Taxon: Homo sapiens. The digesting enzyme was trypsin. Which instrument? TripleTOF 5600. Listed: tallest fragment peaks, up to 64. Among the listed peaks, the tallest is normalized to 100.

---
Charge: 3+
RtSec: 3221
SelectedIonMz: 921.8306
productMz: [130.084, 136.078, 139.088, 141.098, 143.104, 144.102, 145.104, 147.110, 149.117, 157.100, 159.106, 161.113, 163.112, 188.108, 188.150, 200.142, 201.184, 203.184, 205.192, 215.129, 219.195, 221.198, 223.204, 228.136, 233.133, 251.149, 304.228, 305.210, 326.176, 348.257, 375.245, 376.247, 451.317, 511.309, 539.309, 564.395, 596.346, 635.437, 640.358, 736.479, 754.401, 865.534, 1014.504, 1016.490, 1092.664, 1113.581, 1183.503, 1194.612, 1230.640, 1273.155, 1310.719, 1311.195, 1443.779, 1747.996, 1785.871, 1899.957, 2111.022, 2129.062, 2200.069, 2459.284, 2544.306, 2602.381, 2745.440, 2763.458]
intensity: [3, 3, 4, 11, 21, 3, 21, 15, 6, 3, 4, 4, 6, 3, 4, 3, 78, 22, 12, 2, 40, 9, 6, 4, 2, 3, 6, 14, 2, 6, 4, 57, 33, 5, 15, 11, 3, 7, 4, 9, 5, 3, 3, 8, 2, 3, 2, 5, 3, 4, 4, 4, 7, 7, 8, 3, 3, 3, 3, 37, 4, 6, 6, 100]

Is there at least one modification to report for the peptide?
Yes, the peptide is modified: an iTRAQ 8-plex tag on the N-terminus and an iTRAQ 8-plex tag on K19.

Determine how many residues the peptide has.
Length: 19 residues.

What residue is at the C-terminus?
Lysine (K).

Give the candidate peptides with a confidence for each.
{"[iTRAQ8plex]-AYTNFDAERDALNIETAIK[iTRAQ8plex]": 0.99}

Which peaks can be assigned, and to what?
| m/z | ion |
|---|---|
| 451.317 | y1 |
| 564.395 | y2 |
| 635.437 | y3 |
| 736.479 | y4 |
| 865.534 | y5 |
| 1092.664 | y7 |
| 1747.996 | y13 |
| 1194.612 | y18^2 |
| 376.247 | b1 |
| 539.309 | b2 |
| 640.358 | b3 |
| 754.401 | b4 |
| 1016.490 | b6 |
| 1785.871 | b13 |
| 1014.504 | b15^2 |
| 2129.062 | b16 |
| 2200.069 | b17 |
| 2111.022 | b16-H2O |
| 348.257 | a1 |
| 511.309 | a2 |
| 2763.458 | precursor |
| 136.078 | Y immonium |
| 305.210 | intact tag |

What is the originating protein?
Annexin A2 (ANXA2, P07355), residues 29 to 47; the same sequence is also encoded elsewhere (other genes: 1).

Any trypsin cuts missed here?
1, C-terminal to R9.